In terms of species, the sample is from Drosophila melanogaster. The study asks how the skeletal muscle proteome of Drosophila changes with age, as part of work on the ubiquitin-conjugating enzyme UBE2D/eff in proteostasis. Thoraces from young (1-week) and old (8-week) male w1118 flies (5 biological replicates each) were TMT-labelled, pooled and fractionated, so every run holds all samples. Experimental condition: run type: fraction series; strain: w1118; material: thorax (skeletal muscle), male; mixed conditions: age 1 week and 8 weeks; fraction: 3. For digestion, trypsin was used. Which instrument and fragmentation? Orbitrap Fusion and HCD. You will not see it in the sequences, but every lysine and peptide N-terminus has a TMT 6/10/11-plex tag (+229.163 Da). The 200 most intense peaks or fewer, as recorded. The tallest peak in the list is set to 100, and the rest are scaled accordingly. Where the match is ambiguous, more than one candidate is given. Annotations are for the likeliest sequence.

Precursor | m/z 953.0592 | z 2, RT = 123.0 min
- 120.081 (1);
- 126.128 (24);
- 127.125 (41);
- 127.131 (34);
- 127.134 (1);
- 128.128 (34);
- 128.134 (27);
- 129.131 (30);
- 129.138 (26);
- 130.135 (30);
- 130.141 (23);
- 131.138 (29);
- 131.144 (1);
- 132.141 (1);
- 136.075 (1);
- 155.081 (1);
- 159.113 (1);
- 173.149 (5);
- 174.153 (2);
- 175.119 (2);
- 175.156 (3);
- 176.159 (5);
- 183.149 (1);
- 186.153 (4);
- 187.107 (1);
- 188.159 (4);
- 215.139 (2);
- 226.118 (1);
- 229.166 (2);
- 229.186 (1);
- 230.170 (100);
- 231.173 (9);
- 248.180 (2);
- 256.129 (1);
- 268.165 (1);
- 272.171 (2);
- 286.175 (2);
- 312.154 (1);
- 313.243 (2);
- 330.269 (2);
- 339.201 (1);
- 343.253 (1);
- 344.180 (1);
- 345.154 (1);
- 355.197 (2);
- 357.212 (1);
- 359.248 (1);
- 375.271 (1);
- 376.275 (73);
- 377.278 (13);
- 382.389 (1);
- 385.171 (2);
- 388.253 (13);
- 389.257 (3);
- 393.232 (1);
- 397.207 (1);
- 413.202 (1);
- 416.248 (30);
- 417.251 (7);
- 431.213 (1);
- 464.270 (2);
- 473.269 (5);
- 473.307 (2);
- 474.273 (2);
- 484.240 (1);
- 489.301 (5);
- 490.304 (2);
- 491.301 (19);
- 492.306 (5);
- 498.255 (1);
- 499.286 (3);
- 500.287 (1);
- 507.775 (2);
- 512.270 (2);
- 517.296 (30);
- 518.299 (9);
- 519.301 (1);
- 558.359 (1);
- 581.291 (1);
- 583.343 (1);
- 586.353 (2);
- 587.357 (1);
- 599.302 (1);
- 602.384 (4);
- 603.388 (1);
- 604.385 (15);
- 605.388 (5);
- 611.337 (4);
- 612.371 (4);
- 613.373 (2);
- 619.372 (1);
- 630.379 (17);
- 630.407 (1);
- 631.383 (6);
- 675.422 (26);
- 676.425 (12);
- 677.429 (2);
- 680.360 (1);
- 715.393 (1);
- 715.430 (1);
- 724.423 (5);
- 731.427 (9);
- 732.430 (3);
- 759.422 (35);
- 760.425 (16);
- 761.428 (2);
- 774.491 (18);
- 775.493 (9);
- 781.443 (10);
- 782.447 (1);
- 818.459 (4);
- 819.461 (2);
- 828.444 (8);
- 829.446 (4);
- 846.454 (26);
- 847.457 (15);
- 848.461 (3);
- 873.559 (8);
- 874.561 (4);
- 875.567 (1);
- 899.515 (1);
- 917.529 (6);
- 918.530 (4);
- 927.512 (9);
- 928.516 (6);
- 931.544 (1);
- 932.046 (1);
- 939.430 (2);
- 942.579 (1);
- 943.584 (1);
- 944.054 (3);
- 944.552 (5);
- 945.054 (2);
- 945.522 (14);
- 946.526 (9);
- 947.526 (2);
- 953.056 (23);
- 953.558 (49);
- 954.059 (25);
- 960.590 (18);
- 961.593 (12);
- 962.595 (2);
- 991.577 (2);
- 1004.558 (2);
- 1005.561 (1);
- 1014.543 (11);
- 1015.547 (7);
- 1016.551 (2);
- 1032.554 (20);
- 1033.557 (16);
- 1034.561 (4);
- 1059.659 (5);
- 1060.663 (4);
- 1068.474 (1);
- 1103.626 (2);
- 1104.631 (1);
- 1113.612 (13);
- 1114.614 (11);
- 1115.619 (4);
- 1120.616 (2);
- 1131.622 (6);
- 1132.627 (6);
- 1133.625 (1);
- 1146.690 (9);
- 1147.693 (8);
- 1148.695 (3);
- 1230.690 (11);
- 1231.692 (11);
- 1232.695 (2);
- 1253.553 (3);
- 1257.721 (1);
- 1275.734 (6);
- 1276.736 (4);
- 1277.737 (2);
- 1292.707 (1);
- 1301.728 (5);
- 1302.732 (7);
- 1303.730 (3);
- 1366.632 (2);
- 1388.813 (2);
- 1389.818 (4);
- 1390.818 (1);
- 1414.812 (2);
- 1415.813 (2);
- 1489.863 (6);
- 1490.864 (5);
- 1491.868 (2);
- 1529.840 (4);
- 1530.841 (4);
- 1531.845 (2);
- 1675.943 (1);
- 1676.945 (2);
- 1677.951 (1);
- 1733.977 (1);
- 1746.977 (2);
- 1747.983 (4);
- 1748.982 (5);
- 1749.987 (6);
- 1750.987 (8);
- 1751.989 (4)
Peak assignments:
376.275 → y1
491.301 → y2
604.385 → y3
675.422 → y4
774.491 → y5
873.559 → y6
960.590 → y7
1059.659 → y8
1146.690 → y9
1275.734 → y10
1388.813 → y11
1489.863 → y12
416.248 → b1
517.296 → b2
630.379 → b3
759.422 → b4
846.454 → b5
945.522 → b6
1032.554 → b7
1131.622 → b8
1230.690 → b9
1301.728 → b10
1414.812 → b11
1529.840 → b12
359.248 → y1-NH3
942.579 → y7-H2O
1257.721 → y10-H2O
499.286 → b2-H2O
612.371 → b3-H2O
828.444 → b5-H2O
927.512 → b6-H2O
1014.543 → b7-H2O
1113.612 → b8-H2O
388.253 → a1
489.301 → a2
602.384 → a3
731.427 → a4
818.459 → a5
917.529 → a6
1004.558 → a7
1103.626 → a8
944.054 → prec-H2O++
953.056 → prec++
159.113 → internal SV-CO
187.107 → internal SV
215.139 → internal TL
268.165 → internal VSV-H2O
286.175 → internal VSV
344.180 → internal TLE
357.212 → internal SVVA
431.213 → internal TLES
230.170 → whole tag
126.128 → reporter ion
127.125 → reporter ion
127.131 → reporter ion
127.134 → reporter ion
128.128 → reporter ion
128.134 → reporter ion
129.131 → reporter ion
129.138 → reporter ion
130.135 → reporter ion
130.141 → reporter ion
131.138 → reporter ion
131.144 → reporter ion
132.141 → reporter ion isotope
231.173 → whole tag isotope
377.278 → y1 isotope
389.257 → a1 isotope
417.251 → b1 isotope
490.304 → a2 isotope
492.306 → y2 isotope
500.287 → b2-H2O isotope
518.299 → b2 isotope
519.301 → b2 2nd isotope
603.388 → a3 isotope
605.388 → y3 isotope
613.373 → b3-H2O isotope
631.383 → b3 isotope
676.425 → y4 isotope
677.429 → y4 2nd isotope
732.430 → a4 isotope
760.425 → b4 isotope
761.428 → b4 2nd isotope
775.493 → y5 isotope
819.461 → a5 isotope
829.446 → b5-H2O isotope
847.457 → b5 isotope
848.461 → b5 2nd isotope
874.561 → y6 isotope
875.567 → y6 2nd isotope
918.530 → a6 isotope
928.516 → b6-H2O isotope
943.584 → y7-H2O isotope
944.552 → prec-H2O++ isotope
945.054 → prec-H2O++ 2nd isotope
946.526 → b6 isotope
947.526 → b6 2nd isotope
953.558 → prec++ isotope
954.059 → prec++ 2nd isotope
961.593 → y7 isotope
962.595 → y7 2nd isotope
1005.561 → a7 isotope
1015.547 → b7-H2O isotope
1016.551 → b7-H2O 2nd isotope
1033.557 → b7 isotope
1034.561 → b7 2nd isotope
1060.663 → y8 isotope
1104.631 → a8 isotope
1114.614 → b8-H2O isotope
1115.619 → b8-H2O 2nd isotope
1132.627 → b8 isotope
1133.625 → b8 2nd isotope
1147.693 → y9 isotope
1148.695 → y9 2nd isotope
1231.692 → b9 isotope
1232.695 → b9 2nd isotope
1276.736 → y10 isotope
1277.737 → y10 2nd isotope
1302.732 → b10 isotope
1303.730 → b10 2nd isotope
1389.818 → y11 isotope
1390.818 → y11 2nd isotope
1415.813 → b11 isotope
1490.864 → y12 isotope
1491.868 → y12 2nd isotope
1530.841 → b12 isotope
1531.845 → b12 2nd isotope
Suggested sequence: WTLESVSVVALDK
Conf.: 0.99
Formula: C82[13C]8H147N17[15N]2O25 | Precursor error: +0.7 ppm | Matched intensity: 90% | Cleavages seen: 12 of 12 | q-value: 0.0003 | Stretches of unproven order: none